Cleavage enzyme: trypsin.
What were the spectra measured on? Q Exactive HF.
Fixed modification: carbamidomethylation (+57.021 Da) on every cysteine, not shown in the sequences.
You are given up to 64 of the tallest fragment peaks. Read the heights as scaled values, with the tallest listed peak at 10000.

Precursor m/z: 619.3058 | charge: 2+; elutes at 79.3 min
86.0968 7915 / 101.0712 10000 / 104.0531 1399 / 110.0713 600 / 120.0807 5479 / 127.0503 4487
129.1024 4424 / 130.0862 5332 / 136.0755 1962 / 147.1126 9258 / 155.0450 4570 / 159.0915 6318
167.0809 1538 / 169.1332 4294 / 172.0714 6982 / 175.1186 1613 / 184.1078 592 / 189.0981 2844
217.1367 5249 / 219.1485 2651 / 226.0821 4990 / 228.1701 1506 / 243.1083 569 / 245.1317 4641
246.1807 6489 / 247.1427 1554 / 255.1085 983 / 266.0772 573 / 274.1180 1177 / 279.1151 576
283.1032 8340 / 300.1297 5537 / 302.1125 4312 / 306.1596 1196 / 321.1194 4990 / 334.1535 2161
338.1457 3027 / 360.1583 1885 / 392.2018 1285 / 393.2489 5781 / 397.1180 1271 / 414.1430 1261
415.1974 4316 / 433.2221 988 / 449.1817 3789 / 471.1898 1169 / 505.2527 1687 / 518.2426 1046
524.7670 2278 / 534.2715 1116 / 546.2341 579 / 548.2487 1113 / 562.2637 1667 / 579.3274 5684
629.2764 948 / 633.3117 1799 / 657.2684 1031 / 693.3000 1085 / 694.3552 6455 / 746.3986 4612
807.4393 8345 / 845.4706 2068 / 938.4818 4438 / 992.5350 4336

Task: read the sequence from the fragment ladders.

The precursor at m/z 619.3058 with charge 2+ has a neutral mass of 1236.597 Da.

For the y series, read from the C-terminus and start from water plus a proton (19.018):
y1 147.1126: +128.0948 = K
y2 246.1807: +99.0681 = V
y3 393.2489: +147.0682 = F
y4 579.3274: +186.0785 = W
y5 694.3552: +115.0278 = D
y6 807.4393: +113.0841 = L/I
y7 938.4818: +131.0425 = M
Final y -> MH+: 299.12 = a gap that this step does not resolve

b series, reading in from the N-terminus, initial value a proton (1.007):
b2 172.0714: +171.0641 = a gap that fits G + N (order open)
b3 300.1297: +128.0583 = Q

Partial sequence: [gap 171.0641]QMLDWFVK. L stands for leucine or isoleucine, which have the same mass.

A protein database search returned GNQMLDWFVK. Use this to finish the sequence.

171.0641: GN, 171.064 by calculation
The whole peptide comes to 1236.596 Da, against 1236.597 measured.

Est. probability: 0.99
Assignments: immonium L/I = 86.0968; immonium Q = 101.0712; immonium M = 104.0531; immonium F = 120.0807; y(1)-H2O+ = 129.1024; y(1)-NH3+ = 130.0862; y(1)+ = 147.1126; b(2)-NH3+ = 155.0450; immonium W = 159.0915; b(2)+ = 172.0714; internal FV-CO = 219.1485; y(2)-H2O+ = 228.1701; internal NQ = 243.1083; y(2)+ = 246.1807; internal FV = 247.1427; internal DW-CO = 274.1180; b(3)-NH3+ = 283.1032; b(3)+ = 300.1297; internal DW = 302.1125; internal WF-CO = 306.1596; internal WF = 334.1535; internal MLD = 360.1583; y(3)+ = 393.2489; b(4)-NH3+ = 414.1430; internal LDW = 415.1974; internal WFV = 433.2221; internal DWF = 449.1817; y(8)-H2O++ = 524.7670; internal MLDW = 546.2341; internal DWFV = 548.2487; internal LDWF = 562.2637; y(4)+ = 579.3274; y(5)+ = 694.3552; y(6)+ = 807.4393; y(7)+ = 938.4818
Probably co-isolated: IMFVLQIGCR (2+, m/z 618.83): y(1)+ = 175.1186; b(2)+ = 245.1317; b(3)+ = 392.2018; y(4)+ = 505.2527; y(5)+ = 633.3117; y(6)+ = 746.3986; y(7)+ = 845.4706; y(8)+ = 992.5350